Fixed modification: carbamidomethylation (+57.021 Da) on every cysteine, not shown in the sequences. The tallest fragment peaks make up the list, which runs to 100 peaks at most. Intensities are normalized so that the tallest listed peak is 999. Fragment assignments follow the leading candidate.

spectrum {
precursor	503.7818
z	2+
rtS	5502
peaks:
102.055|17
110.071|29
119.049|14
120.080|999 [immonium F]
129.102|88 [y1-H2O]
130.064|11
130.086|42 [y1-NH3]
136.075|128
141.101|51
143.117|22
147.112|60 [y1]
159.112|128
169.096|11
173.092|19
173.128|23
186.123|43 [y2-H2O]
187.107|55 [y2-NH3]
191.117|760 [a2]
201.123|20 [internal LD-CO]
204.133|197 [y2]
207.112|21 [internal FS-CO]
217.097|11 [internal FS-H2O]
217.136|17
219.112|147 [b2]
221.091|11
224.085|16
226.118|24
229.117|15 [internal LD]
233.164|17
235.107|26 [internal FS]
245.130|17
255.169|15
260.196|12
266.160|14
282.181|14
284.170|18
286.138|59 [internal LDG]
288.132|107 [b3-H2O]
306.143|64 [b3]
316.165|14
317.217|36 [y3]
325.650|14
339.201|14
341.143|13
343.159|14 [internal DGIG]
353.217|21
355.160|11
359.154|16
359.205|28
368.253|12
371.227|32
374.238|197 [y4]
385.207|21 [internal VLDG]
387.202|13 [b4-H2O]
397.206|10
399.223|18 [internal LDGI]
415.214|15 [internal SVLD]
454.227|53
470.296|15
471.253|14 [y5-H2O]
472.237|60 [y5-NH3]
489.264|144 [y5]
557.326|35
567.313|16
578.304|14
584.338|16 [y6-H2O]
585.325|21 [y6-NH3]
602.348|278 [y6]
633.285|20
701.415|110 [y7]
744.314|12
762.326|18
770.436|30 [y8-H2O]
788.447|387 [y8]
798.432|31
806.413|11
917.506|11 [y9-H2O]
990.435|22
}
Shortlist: {"AFSVLDGIGK": "99%"}
Chemical formula: C46H75N11O14
Calculated mass: 1005.5495 Da
Mass error: -0.4 ppm
Share of listed intensity explained: 79%
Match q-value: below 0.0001
Measured neutral mass: 1005.549 Da
Stretches of unproven order: A1-F2

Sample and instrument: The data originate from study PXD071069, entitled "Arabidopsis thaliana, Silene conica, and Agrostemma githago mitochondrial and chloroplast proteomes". Digestion was done with trypsin. Precursors were fragmented using HCD; instrument: Q Exactive HF.